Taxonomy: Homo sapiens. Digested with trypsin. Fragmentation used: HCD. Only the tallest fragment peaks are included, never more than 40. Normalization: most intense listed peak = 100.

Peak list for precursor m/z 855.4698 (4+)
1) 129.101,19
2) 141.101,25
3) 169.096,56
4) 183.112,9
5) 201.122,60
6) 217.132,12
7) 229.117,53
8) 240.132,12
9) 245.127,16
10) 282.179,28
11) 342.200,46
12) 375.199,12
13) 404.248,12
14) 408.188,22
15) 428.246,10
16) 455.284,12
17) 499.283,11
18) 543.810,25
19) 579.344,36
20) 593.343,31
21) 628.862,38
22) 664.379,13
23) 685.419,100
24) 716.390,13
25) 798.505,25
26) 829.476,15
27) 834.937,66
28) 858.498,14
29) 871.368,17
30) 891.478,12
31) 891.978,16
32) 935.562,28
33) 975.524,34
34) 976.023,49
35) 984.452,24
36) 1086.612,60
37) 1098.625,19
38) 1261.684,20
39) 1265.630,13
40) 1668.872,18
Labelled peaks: y(4) 404.248 | y(7) +PAL 685.419 | y(8) +I 798.505 | y(9) +H 935.562 | y(10) +Y 1098.625 | y(11) +Y 1261.684 | y(14) +PFY 1668.872 | y(14)^2 834.937 | y(15)^2 +L 891.478 | y(17)^2 +PA 975.524 | b(2) +DI 229.117 | b(3) +L 342.200 | b(4) +I 455.284 | b(6) +NF 716.390 | b(7) +L 829.476 | b(9) +KE 1086.612 | b(9)^2 543.810 | b(10)^2 +V 593.343 | b(11)^2 +A 628.862 | b(12)^2 +A 664.379 | y(1)-H2O 129.101 | a(2) 201.122 | int(AP-CO) 141.101 | int(AP) 169.096 | int(PF-CO) 217.132 | int(AAP) 240.132 | int(PF) 245.127 | int(PAL) 282.179 | int(INF) 375.199 | int(PFY) 408.188 | int(KEVA) 428.246 | int(PFYYYH) 871.368 | y(15)^2+i 891.978 | y(17)^2+i 976.023
Call: DILINFLKEVAAAAPALPFYYYHIPALTGVK
Est. probability: 0.99
Modifications: none
Bond coverage: 18 of 30
Source protein: N-acetylneuraminate lyase (NPL, Q9BXD5)
Location: 122-152
Stretches of unproven order: D1-I2, N5-F6, K8-E9, P15-A16, P18-Y20, P25-L27, T28-K31